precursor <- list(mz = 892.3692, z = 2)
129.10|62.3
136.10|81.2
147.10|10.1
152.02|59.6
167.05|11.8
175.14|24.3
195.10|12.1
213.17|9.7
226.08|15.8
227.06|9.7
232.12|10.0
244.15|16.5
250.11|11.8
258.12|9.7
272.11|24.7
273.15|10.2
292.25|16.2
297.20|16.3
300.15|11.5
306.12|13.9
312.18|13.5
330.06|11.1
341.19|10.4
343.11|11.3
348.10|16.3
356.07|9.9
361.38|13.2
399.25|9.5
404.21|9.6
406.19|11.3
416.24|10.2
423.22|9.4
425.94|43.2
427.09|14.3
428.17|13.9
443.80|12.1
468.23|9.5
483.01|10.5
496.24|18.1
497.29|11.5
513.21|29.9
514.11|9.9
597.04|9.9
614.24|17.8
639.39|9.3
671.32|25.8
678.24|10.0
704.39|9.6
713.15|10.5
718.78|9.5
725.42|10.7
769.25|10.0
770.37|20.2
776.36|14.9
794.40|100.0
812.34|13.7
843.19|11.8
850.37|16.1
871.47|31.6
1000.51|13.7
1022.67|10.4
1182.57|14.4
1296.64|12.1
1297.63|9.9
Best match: YKNS(+79.97)LETVGTPDS(+79.97)GR (probable, 95%)
Formula: C68H112N20O32P2
Calculated monoisotopic mass: 1782.7227 Da
Error: +0.7 ppm
Bonds covered: 6 of 14
Protein match: Synaptotagmin-7 (Syt7, Q9R0N7)
Organism: Mus musculus
Measured neutral mass: 1782.724 Da
Annotated peaks:
| m/z | ion |
|---|---|
| 175.14 | y1 |
| 232.12 | y2 |
| 399.25 | y3 |
| 769.25 | y7 |
| 292.25 | b2 |
| 406.19 | b3 |
| 416.24 | y4-H3PO4 |
| 496.24 | y4-H2O |
| 513.21 | y5-H3PO4 |
| 614.24 | y6-H3PO4 |
| 671.32 | y7-H3PO4 |
| 770.37 | y8-H3PO4 |
| 850.37 | y8-H2O |
| 425.94 | y8-H2O++ |
| 871.47 | y9-H3PO4 |
| 1000.51 | y10-H3PO4 |

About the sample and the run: Species sampled: Mus musculus. Which instrument? Orbitrap Fusion Lumos. Fragment tolerance: 0.5 m/z.